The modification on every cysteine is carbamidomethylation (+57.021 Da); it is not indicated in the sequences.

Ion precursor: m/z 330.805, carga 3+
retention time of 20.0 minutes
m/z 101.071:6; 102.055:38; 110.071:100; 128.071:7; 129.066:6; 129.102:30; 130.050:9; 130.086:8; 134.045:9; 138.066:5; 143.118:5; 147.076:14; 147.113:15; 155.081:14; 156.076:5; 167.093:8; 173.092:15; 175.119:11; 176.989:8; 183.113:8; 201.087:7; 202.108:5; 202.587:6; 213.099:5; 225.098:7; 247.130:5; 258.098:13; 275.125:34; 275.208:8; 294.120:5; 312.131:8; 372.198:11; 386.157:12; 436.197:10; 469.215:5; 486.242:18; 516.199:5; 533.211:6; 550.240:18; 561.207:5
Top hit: HHEASSHAD, very likely
Mods: none
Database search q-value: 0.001
From protein: Filaggrin (FLG, P20930)
Residues: 913-921
Organism: Homo sapiens
Neutral mass: 989.393 Da
Peak labels: {"Imm-E": 102.06, "Imm-H": 110.07, "y1": 134.05, "b2++": 138.07, "b3++": 202.59, "a2": 247.13, "b2": 275.13, "y6++": 294.12, "int(SSH)": 312.13, "b3-H2O": 386.16, "y5": 516.20}

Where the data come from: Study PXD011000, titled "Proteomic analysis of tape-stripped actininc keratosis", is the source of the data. Sample: Homo sapiens. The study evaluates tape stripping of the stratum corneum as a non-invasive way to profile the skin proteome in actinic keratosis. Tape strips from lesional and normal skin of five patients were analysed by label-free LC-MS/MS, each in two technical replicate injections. Sample details: material: skin stratum corneum (tape strip); clinical group: actinic keratosis lesion. Digest: trypsin. Data were collected with HCD fragmentation on Q Exactive.